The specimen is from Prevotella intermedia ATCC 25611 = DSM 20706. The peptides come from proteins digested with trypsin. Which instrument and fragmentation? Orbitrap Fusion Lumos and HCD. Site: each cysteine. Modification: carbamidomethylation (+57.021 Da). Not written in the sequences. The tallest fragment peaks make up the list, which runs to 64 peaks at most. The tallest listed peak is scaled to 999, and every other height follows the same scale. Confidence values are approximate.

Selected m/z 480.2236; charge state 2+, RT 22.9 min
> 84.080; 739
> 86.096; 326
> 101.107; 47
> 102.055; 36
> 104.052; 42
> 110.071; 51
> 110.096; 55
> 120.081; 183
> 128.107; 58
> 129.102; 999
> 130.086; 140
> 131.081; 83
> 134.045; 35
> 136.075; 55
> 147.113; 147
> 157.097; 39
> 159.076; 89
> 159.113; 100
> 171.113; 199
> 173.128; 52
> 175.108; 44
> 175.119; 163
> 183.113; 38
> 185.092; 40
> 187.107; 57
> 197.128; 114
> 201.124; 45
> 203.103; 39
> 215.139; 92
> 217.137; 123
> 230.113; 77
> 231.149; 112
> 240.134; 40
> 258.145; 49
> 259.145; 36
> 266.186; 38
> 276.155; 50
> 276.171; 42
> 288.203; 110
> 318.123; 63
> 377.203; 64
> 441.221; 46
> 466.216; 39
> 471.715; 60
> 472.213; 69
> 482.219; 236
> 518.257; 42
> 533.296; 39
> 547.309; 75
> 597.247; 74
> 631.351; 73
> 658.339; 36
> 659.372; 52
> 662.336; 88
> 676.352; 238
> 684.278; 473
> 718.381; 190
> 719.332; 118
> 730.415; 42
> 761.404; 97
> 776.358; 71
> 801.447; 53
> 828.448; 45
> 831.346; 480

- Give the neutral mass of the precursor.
  With 1.00728 as the proton mass, (m/z − 1.00728) × 2 = 958.433 Da.

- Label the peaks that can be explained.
  84.080,imm K-NH3
101.107,a(1)+
120.081,imm F
175.119,y(1)+
259.145,b(2)-NH3+
276.171,b(2)+
318.123,y(2)-NH3+
471.715,precursor-NH3++
472.213,precursor-NH3++ isotope
482.219,y(3)+
597.247,y(4)+
684.278,y(5)+
831.346,y(6)+

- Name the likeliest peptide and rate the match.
  - KFSDFCR - firm, 99%

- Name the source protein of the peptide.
  Replication protein RepB (CLI71_07555, A0A2A6EDW9), residues 239 to 245 (shared; other genes: 4).

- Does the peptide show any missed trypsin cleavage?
  1, located after K1.

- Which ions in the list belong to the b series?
  b2.